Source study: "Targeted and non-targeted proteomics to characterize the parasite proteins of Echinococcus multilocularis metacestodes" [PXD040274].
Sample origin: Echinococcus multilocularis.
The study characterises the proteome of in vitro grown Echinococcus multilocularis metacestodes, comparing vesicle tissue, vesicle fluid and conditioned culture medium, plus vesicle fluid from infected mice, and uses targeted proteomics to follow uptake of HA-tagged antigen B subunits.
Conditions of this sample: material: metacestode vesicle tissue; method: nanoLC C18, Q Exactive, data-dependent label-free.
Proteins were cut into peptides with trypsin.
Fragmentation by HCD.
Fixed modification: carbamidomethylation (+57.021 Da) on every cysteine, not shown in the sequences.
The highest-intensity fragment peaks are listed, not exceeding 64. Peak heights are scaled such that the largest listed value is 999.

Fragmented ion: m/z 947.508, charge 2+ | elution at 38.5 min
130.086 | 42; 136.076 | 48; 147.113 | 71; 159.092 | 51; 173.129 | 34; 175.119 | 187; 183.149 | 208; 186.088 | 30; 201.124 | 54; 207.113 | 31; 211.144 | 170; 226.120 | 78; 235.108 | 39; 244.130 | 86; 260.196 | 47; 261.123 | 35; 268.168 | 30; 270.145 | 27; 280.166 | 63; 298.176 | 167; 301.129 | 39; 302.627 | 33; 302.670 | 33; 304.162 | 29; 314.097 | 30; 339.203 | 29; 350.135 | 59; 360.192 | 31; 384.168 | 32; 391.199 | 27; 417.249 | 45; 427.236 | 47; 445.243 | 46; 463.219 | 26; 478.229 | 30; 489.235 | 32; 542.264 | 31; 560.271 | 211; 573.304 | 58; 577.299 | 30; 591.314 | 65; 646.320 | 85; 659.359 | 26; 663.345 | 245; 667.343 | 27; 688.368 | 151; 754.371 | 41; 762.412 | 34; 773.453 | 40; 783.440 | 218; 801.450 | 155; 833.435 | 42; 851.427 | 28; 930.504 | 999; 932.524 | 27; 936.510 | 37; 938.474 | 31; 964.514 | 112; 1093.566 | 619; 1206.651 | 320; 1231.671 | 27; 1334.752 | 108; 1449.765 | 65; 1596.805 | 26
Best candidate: PLSFDKLYPAVPYVER
ID confidence: 99%
Other contenders: none close
Theoretical neutral mass: 1893.0036 Da
Matched intensity: 84%
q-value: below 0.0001
From protein: Actin interacting protein 1 (EmuJ_000994400, A0A068YBR6)
Protein positions: 2-17
Neutral mass: 1893.001 Da
Marked peaks:
130.086 | 42 = none; 136.076 | 48 = Imm-Y; 147.113 | 71 = none; 159.092 | 51 = none; 173.129 | 34 = int LS-CO; 175.119 | 187 = y1; 183.149 | 208 = a2; 186.088 | 30 = none; 201.124 | 54 = int LS; 207.113 | 31 = int SF-CO; 211.144 | 170 = b2; 226.120 | 78 = none; 235.108 | 39 = int SF; 244.130 | 86 = int DK; 260.196 | 47 = none; 261.123 | 35 = int YP; 268.168 | 30 = int PAV; 270.145 | 27 = none; 280.166 | 63 = b3-H2O; 298.176 | 167 = b3; 301.129 | 39 = none; 302.627 | 33 = none; 302.670 | 33 = none; 304.162 | 29 = y2; 314.097 | 30 = none; 339.203 | 29 = none; 350.135 | 59 = int SFD; 360.192 | 31 = int VPY; 384.168 | 32 = none; 391.199 | 27 = int FDK; 417.249 | 45 = a4; 427.236 | 47 = b4-H2O; 445.243 | 46 = b4; 463.219 | 26 = int LSFD; 478.229 | 30 = int SFDK; 489.235 | 32 = int PYVE; 542.264 | 31 = b5-H2O; 560.271 | 211 = b5; 573.304 | 58 = none; 577.299 | 30 = none; 591.314 | 65 = none; 646.320 | 85 = y5-NH3; 659.359 | 26 = y11-NH3²⁺; 663.345 | 245 = y5; 667.343 | 27 = none; 688.368 | 151 = b6; 754.371 | 41 = none; 762.412 | 34 = y6; 773.453 | 40 = a7; 783.440 | 218 = b7-H2O; 801.450 | 155 = b7; 833.435 | 42 = none; 851.427 | 28 = none; 930.504 | 999 = y8; 932.524 | 27 = none; 936.510 | 37 = none; 938.474 | 31 = none; 964.514 | 112 = b8; 1093.566 | 619 = y9; 1206.651 | 320 = y10; 1231.671 | 27 = b11; 1334.752 | 108 = y11; 1449.765 | 65 = y12; 1596.805 | 26 = none